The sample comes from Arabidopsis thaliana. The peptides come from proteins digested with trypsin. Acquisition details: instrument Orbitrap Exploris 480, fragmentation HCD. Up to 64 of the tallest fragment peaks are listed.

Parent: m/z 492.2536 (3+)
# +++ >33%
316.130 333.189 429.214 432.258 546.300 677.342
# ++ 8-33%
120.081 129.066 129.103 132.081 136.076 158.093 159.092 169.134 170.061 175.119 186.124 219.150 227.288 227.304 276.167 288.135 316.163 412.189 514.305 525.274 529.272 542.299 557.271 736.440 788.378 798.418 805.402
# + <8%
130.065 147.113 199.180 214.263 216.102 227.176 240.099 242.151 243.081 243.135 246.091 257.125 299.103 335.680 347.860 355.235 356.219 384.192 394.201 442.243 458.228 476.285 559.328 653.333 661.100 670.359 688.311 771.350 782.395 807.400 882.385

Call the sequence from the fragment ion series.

Since the precursor at m/z 492.2536 has charge 3+, its neutral mass is 1473.739 Da.

Reading the y ions from the C-terminus, with water plus a proton (19.018) as the start:
y1 175.119: +156.101 = R
y2 276.167: +101.048 = T
y3 333.189: +57.022 = G
y4 432.258: +99.069 = V
y5 546.300: +114.042 = N
y6 677.342: +131.042 = M
y7 805.402: +128.060 = Q
What is left from the last y ion to MH+: 669.34 = a gap that this step does not resolve

Beginning at a proton (1.007), read the b ions from the N-terminus:
b2 316.130: +315.123 = a gap that could be E + W
b3 429.214: +113.084 = L/I
b4 542.299: +113.085 = L/I
b5 670.359: +128.060 = Q
b6 798.418: +128.059 = Q

From these steps alone: {315.123}LLQQMNVGTR. Read L as L or I.

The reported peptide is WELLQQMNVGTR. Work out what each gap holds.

WE weighs 315.122, for the gap of 315.123.
Total: 1473.740 Da calculated, 1473.739 Da from the precursor.

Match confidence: 0.99
Assignments:
- y1, 175.119
- y2, 276.167
- y3, 333.189
- y4, 432.258
- y5, 546.300
- y6, 677.342
- y7, 805.402
- b2, 316.130
- b3, 429.214
- b4, 542.299
- b5, 670.359
- b6, 798.418
- y1-17, 158.093
- y3-17, 316.163
- y5-17, 529.272
- y7-17, 788.378
- y7-18^2+, 394.201
- y8-18^2+, 458.228
- b5-17, 653.333
- a2, 288.135
- a4, 514.305
- internal LL-28, 199.180
- internal LL, 227.176
- internal LQ, 242.151
- internal EL, 243.135
- internal MN, 246.091
- internal QQ, 257.125
- internal LLQ, 355.235
- internal ELL, 356.219
- imm W, 159.092